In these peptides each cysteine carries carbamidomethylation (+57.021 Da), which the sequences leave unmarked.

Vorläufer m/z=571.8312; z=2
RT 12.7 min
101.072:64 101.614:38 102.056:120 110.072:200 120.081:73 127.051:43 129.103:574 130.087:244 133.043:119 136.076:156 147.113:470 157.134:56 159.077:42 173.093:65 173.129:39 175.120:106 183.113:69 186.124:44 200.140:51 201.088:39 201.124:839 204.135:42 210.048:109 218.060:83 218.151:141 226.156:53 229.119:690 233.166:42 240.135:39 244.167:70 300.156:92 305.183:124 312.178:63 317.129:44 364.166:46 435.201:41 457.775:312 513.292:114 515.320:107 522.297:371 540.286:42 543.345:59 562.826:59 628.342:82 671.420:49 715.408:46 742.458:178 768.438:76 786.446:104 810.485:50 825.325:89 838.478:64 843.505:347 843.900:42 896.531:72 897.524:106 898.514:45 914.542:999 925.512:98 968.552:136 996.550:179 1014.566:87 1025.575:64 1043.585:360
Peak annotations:
147.113  y1
218.151  y2
305.183  y3
515.320  y5
671.420  y6
742.458  y7
843.505  y8
914.542  y9
457.775  y9²⁺
1043.585  y10
522.297  y10²⁺
229.119  b2
300.156  b3
628.342  b6
838.478  b8
925.512  b9
996.550  b10
129.103  y1-H2O
130.087  y1-NH3
200.140  y2-H2O
896.531  y9-H2O
897.524  y9-NH3
1025.575  y10-H2O
513.292  y10-H2O²⁺
201.124  a2
810.485  a8
968.552  a10
562.826  precursor-H2O²⁺
159.077  internal-SA
173.093  internal-AT
201.088  internal-EA
102.056  E immonium
Peptide matches:
1) VEATARPLSAK	0.99
PTMs: none
Elemental formula: C49H87N15O16
Monoisotopic mass: 1141.6455 Da
Precursor error: +2.0 ppm
Explained intensity: 76%
Backbone bonds with an ion: 9 of 10
Precursor neutral mass: 1141.648 Da
Residues the ladder does not order: P7-L8

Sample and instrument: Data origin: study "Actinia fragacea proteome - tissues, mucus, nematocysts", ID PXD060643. Species sampled: Actinia fragacea. Sample details: extract: SDT buffer protein extract, trypsin digest. The proteins were cleaved with trypsin. How were the spectra acquired? On Q Exactive HF, using HCD.